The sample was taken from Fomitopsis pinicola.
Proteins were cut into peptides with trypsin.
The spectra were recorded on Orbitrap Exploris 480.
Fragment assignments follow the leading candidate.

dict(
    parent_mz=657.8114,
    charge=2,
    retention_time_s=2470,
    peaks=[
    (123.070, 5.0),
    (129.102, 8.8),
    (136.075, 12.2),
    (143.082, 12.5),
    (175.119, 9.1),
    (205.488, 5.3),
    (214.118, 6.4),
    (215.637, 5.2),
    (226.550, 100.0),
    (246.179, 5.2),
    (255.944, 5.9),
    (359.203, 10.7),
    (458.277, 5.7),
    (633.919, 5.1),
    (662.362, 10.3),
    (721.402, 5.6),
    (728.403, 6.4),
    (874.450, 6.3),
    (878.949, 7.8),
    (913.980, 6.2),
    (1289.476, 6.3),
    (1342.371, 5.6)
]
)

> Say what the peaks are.
| m/z | ion |
|---|---|
| 175.119 | y1 +R |
| 359.203 | y3 +PS |
| 458.277 | y4 +V |
| 662.362 | y6 +GF |
| 143.082 | b2 +AA |
| 214.118 | b3 +A |
| 136.075 | imm. Y |

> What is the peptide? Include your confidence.
AAAYEM[Oxidation]GFVPSR, 99%

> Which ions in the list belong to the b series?
b2 and b3.

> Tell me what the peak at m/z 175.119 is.
m/z 175.119, ion y1, the last residue (R), charge 1+.

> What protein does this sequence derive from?
NADH-ubiquinone oxidoreductase 78 kDa subunit, mitochondrial (FOMPIDRAFT_161048, S8F480, Fomitopsis schrenkii), residues 535 to 546.